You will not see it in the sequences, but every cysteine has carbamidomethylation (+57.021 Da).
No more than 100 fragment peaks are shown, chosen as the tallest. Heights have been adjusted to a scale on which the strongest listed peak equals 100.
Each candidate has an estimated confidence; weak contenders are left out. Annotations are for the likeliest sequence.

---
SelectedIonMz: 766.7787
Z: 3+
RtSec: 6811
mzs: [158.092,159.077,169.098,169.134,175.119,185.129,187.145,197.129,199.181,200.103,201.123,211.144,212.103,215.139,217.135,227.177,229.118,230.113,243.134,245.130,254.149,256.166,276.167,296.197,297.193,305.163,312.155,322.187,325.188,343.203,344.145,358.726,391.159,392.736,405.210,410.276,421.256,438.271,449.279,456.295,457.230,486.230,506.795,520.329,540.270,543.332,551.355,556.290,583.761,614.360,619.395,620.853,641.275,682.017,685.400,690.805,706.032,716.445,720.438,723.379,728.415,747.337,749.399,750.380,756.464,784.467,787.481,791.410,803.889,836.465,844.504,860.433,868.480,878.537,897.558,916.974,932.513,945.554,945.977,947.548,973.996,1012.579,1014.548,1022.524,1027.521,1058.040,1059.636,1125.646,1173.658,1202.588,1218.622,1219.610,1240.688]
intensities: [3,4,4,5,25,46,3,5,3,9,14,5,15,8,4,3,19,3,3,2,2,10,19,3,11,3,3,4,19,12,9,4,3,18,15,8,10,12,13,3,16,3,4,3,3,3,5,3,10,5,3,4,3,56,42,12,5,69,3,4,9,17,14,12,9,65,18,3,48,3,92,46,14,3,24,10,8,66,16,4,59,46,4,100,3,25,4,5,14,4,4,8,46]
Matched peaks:
m/z 175.12: y1 +R
m/z 322.19: y2 +F
m/z 421.26: y3 +V
m/z 520.33: y4 +V
m/z 619.40: y5 +V
m/z 716.45: y6 +P
m/z 358.73: y6^2
m/z 787.48: y7 +A
m/z 844.50: y8 +G
m/z 945.55: y9 +T
m/z 1173.66: y11 +DL
m/z 456.30: b4
m/z 543.33: b5 +S
m/z 614.36: b6 +A
m/z 685.40: b7 +A
m/z 343.20: b7^2
m/z 784.47: b8 +V
m/z 392.74: b8^2
m/z 897.56: b9 +L
m/z 449.28: b9^2
m/z 1012.58: b10 +D
m/z 506.80: b10^2
m/z 1125.65: b11 +L
m/z 1240.69: b12 +D
m/z 620.85: b12^2
m/z 158.09: y1-17
m/z 305.16: y2-17
m/z 159.08: internal SA
m/z 169.10: internal AP
m/z 169.13: internal PV-28
m/z 187.15: internal LT-28
m/z 197.13: internal PV
m/z 201.12: internal LS
m/z 212.10: internal SAA-18
m/z 215.14: internal LT
m/z 229.12: internal LD
m/z 230.11: internal SAA
m/z 296.20: internal PVV
m/z 325.19: internal GAPV
m/z 344.15: internal DLD
m/z 457.23: internal LDLD
Best hit: RLSVSAAVLDLDLTGAPVVVFR (high)
Formula: C104H176N28O30
Calculated monoisotopic mass: 2297.3107 Da
Error: +1.5 ppm
Intensity explained: 51%
Source protein: Ribosome hibernation promoting factor (raiA, A0A3G8M7T4)
Position in protein: 145-166
Precursor neutral mass: 2297.314 Da
Residues the ladder does not order: R1-V4

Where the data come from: Sample origin: Methylocystis hydrogenophila. Experimental condition: strain: SC2; material: cells. The proteins had been digested by trypsin. Spectrometer: Q Exactive.